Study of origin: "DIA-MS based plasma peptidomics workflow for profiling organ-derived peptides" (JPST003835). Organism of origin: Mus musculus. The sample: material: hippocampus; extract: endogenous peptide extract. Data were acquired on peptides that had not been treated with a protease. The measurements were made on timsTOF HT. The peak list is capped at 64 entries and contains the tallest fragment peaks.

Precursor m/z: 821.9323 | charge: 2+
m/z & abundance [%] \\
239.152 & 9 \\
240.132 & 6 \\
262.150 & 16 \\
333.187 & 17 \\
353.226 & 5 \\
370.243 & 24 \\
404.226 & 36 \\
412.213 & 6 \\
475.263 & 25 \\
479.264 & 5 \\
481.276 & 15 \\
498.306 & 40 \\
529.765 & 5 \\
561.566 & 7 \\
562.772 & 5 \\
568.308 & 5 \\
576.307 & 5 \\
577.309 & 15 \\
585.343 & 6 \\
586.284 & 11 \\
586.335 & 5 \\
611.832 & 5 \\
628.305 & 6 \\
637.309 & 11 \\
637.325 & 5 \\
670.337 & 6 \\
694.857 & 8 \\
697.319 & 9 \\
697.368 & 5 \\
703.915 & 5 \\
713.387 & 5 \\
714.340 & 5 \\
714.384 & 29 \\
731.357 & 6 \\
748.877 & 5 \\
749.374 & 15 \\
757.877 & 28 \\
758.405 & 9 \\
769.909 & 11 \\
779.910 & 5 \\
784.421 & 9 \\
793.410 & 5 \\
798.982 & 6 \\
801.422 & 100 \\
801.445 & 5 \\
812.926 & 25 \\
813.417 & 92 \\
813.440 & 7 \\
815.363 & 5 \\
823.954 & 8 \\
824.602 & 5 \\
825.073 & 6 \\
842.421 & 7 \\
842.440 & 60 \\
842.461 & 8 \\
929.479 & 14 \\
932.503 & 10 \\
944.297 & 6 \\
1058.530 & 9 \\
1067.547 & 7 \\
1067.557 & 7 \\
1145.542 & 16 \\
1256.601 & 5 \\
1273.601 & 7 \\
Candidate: KQLQSEQPQTAAARS (prob. 0.99)
PTMs: none | Precursor mass error: +4.0 ppm | Bond coverage: 11 of 14 | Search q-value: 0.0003 | Protein: V-type proton ATPase subunit H (Atp6v1h, Q8BVE3) | Location: 469-483 | Observed mass: 1641.850 Da
Fragment annotation:
239.152 b2-H2O
240.132 b2-NH3
262.150 y2
333.187 y3
370.243 b3
404.226 y4
475.263 y5
481.276 b4-NH3
498.306 b4
529.765 y10++
568.308 b5-NH3
576.307 y6
585.343 b5
628.305 y12-H2O++
637.309 y12++
714.384 b6
748.877 y14-H2O++
749.374 y14-NH3++
757.877 y14++
801.422 y8
812.926 p-H2O++
813.417 p-NH3++
842.440 b7
929.479 y9
1058.530 y10
1067.547 b9
1145.542 y11
1256.601 y12-NH3
1273.601 y12